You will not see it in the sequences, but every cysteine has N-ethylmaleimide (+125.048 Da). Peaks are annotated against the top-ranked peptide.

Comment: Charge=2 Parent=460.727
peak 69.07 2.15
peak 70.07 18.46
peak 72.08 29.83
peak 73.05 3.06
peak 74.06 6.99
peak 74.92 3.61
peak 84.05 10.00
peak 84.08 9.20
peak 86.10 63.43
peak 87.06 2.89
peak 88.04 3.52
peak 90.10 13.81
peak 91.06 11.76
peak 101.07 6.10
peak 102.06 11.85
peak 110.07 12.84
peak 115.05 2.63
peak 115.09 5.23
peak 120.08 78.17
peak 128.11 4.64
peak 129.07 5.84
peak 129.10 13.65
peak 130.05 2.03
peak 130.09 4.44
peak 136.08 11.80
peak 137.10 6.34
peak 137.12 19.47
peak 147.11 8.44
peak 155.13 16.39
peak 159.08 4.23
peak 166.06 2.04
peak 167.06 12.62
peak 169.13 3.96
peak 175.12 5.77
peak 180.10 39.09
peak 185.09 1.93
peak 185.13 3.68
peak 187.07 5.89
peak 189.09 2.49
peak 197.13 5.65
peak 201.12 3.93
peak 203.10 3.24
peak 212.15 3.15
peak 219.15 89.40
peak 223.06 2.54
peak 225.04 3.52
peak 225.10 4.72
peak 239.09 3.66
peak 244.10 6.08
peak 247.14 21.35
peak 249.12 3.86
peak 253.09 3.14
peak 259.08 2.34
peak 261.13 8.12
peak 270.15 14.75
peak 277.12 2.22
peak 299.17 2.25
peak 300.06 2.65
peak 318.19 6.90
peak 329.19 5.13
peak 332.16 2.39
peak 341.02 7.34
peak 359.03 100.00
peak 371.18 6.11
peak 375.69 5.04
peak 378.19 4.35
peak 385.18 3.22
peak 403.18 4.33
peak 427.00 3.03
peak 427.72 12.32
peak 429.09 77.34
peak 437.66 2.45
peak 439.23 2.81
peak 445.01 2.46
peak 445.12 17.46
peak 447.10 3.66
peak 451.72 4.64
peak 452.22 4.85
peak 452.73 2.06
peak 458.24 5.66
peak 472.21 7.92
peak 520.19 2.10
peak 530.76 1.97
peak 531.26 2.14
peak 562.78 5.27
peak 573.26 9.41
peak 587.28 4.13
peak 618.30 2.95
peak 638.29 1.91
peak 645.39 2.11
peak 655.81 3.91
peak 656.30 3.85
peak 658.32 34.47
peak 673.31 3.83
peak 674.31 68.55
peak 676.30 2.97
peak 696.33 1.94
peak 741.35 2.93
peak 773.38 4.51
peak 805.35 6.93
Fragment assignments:
155.13  y1 +K(+8.01)
270.15  y2 +D
385.18  y3 +D
472.21  y4 +S
573.26  y5 +T
674.31  y6 +T
773.38  y7 +V
247.14  b2 +FV
137.12  y1-H2O
656.30  y6-H2O
378.19  y7-H2O 2+
219.15  a2
451.72  p-H2O 2+
72.08  immonium V
74.06  immonium T
88.04  immonium D
120.08  immonium F
452.22  p-H2O 2+ isotope
Leading candidate: FVTTSDDK(+8.01) (confident, 99%)
Mods: a heavy SILAC label on K8
Share of listed intensity explained: 35%
Backbone bonds with an ion: 7 of 7
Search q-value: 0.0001
Precursor neutral mass: 919.439 Da
Residues the ladder does not order: none

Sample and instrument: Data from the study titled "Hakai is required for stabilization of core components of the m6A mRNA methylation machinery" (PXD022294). Sample origin: Drosophila melanogaster. The sample: strain: S2R+; material: cells; silac mix: Hakai knockdown (heavy) vs lacZ control knockdown (light), forward. enzyme=trypsin. MS2 spectra: HCD, acquired on Q Exactive Plus.